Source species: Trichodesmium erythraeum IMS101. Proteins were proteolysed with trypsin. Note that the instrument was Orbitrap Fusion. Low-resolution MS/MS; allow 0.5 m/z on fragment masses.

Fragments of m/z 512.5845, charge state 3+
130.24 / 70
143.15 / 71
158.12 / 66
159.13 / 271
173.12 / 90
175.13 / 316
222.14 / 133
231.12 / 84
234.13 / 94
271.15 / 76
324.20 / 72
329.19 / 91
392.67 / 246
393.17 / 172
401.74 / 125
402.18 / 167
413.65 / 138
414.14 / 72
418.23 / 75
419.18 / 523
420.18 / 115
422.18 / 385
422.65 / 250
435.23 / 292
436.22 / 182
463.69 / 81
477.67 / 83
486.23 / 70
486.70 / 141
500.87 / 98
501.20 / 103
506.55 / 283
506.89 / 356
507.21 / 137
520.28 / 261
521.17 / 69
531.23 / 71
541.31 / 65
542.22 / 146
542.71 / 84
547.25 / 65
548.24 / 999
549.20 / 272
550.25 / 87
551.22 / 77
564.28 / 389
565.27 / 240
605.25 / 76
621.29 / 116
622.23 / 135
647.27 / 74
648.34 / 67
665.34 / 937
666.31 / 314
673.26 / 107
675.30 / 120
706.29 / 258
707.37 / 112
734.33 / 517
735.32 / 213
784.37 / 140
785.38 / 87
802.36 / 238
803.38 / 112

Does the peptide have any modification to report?
None.

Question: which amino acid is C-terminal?
Arginine, R.

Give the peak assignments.
y1 at 175.13, y3 at 435.23, y4 at 564.28, y5 at 665.34, y6 at 802.36, y6++ at 401.74, b3 at 419.18, b4 at 548.24, b5 at 734.33, b7++ at 486.70, y1-NH3 at 158.12, y2-NH3 at 271.15, y3-NH3 at 418.23, y4-NH3 at 547.25, y5-H2O at 647.27, b4-NH3 at 531.23, b7-H2O++ at 477.67, b8-H2O++ at 542.22, parent-H2O+++ at 506.89, imm(W) at 159.13, b3 iso1 at 420.18, b4 iso1 at 549.20, y5 iso1 at 666.31, b5 iso1 at 735.32, y6 iso1 at 803.38

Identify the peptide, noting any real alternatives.
RFDEWHTEFLR, confident

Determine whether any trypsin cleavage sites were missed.
The missed-cleavage count is 1, with no cut after R1.

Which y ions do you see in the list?
y1, y3, y4, y5 and y6.